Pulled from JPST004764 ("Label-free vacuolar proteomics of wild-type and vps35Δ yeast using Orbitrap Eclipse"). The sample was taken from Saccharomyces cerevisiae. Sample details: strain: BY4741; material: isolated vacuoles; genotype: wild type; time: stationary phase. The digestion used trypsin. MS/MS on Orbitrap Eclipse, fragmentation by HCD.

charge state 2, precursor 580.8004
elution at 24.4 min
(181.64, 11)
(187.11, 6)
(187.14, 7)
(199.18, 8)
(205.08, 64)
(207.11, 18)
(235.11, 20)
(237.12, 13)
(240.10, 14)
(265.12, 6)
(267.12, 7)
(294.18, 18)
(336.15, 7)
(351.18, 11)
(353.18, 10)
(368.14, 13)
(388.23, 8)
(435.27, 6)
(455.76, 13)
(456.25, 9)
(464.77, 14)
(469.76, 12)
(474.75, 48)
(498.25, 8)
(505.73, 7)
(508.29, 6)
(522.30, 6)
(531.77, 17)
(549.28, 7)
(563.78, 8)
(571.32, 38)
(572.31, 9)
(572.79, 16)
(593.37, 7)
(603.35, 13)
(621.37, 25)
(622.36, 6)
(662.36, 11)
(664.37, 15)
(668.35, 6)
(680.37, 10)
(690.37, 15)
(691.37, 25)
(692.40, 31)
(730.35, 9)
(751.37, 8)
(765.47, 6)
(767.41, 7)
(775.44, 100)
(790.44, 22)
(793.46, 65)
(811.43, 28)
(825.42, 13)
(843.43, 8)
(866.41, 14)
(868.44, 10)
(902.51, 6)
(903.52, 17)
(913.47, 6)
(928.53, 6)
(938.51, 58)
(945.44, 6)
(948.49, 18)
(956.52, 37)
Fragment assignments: 775.44 [b(8)-H2O], 793.46 [b(8)], 205.08 [y(2)], 938.51 [b(9)-H2O], 956.52 [b(9)], 692.40 [b(7)], 621.37 [b(6)], 235.11 [int. YA], 207.11 [int. YA-CO], 603.35 [b(6)-H2O], 368.14 [y(3)], 237.12 [int. TY-CO], 469.76 [b(9)-H2O^2+], 388.23 [b(8)-H2O^2+], 199.18 [a(2)], 593.37 [a(6)], 336.15 [int. ATY], 265.12 [int. TY], 435.27 [b(4)], 928.53 [a(9)], 522.30 [b(5)], 187.11 [int. SV]
Top candidate: LIAHSVATYAD
Probability: 99%
Runners-up: n/a
Modifications: none
Calculated monoisotopic mass: 1159.5873 Da
Precursor error: -0.9 ppm
Explained intensity: 49%
Backbone bonds with an ion: 6 of 10
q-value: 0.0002
Protein match: Aminopeptidase Y (APE3, P37302)
Taxon: Saccharomyces cerevisiae
Termini: one end was not made by the enzyme